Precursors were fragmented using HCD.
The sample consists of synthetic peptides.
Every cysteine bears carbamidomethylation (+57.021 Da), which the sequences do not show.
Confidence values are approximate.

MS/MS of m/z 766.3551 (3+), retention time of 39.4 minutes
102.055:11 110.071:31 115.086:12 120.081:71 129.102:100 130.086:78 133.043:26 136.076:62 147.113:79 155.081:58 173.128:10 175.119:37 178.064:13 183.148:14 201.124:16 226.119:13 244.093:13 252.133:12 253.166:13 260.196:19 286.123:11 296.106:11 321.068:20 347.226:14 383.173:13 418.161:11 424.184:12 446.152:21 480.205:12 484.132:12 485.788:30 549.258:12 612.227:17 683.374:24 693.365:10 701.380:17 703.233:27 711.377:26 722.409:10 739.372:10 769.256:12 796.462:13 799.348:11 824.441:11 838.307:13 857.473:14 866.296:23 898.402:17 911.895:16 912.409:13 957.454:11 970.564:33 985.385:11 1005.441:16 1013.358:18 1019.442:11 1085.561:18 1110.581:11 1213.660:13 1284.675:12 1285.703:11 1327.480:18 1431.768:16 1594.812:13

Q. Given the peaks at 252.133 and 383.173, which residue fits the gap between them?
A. Difference 131.040, in line with methionine (M) (residue mass 131.040).

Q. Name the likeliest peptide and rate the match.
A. PPGMCCYFAQDLRPEQSIK - 99%

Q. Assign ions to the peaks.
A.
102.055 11 immonium E
110.071 31 ?
115.086 12 ?
120.081 71 immonium F
129.102 100 y1-H2O
130.086 78 y1-NH3
133.043 26 immonium C(cam)
136.076 62 immonium Y
147.113 79 y1
155.081 58 internal-PG
173.128 10 internal-SI-CO
175.119 37 ?
178.064 13 ?
183.148 14 ?
201.124 16 internal-SI
226.119 13 ?
244.093 13 internal-QD
252.133 12 b3
253.166 13 ?
260.196 19 y2
286.123 11 internal-PGM
296.106 11 ?
321.068 20 internal-CC
347.226 14 y3
383.173 13 b4
418.161 11 ?
424.184 12 ?
446.152 21 internal-PGMC
480.205 12 ?
484.132 12 internal-CCY
485.788 30 y8++
549.258 12 ?
612.227 17 ?
683.374 24 y6-H2O
693.365 10 ?
701.380 17 y6
703.233 27 b6
711.377 26 ?
722.409 10 ?
739.372 10 ?
769.256 12 ?
796.462 13 ?
799.348 11 ?
824.441 11 ?
838.307 13 a7
857.473 14 y7
866.296 23 b7
898.402 17 ?
911.895 16 b15++
912.409 13 ?
957.454 11 ?
970.564 33 y8
985.385 11 ?
1005.441 16 ?
1013.358 18 b8
1019.442 11 b17++
1085.561 18 ?
1110.581 11 ?
1213.660 13 y10
1284.675 12 y11
1285.703 11 ?
1327.480 18 b11
1431.768 16 y12
1594.812 13 y13

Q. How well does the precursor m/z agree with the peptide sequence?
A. By calculation the m/z is 766.3552, which means an error of -0.2 ppm.

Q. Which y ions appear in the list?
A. y1, y2, y3, y6, y7, y8, y10, y11, y12 and y13.

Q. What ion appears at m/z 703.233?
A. The signal at m/z 703.233 is annotated b6: the first 6 residues (PPGMCC), charge 1+.

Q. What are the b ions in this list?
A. b3, b4, b6, b7, b8, b11, b15 and b17.